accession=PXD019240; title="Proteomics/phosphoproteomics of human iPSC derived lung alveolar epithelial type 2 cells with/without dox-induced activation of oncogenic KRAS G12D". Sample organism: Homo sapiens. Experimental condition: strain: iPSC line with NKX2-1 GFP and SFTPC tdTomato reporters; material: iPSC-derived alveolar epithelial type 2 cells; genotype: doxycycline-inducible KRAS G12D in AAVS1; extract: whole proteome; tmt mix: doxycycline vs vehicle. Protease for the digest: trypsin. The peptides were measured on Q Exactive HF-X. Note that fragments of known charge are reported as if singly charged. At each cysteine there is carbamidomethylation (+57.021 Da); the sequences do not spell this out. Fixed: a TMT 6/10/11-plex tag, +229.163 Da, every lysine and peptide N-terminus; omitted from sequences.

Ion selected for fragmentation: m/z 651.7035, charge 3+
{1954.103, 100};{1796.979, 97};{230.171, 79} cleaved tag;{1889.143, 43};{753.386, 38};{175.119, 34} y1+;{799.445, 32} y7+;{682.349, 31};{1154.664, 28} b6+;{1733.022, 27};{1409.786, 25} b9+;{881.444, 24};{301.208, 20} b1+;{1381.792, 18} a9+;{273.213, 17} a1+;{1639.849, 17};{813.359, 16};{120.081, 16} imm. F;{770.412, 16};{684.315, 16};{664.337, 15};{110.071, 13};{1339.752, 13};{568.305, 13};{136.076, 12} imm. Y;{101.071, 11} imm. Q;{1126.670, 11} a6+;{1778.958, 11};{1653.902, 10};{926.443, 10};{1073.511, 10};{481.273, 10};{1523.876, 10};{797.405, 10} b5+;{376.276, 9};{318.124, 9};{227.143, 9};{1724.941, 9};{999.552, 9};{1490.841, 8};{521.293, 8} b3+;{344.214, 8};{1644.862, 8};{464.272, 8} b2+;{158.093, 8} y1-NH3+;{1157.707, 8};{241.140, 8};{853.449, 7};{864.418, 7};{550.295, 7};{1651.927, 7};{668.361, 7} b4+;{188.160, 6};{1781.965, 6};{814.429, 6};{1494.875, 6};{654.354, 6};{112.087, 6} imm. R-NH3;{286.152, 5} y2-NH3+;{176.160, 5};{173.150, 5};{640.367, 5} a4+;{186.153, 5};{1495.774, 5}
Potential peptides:
1. AYGFEKPSAIQQR 0.99
PTMs: only the fixed ones | Formula: C83[13C]8H143N21[15N]2O24 | Calculated mass: 1952.0885 Da | Precursor error: +0.1 ppm | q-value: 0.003 | Cleavage: one end was not made by the enzyme | Residues whose order the peaks leave open: P7-A9, I10-Q12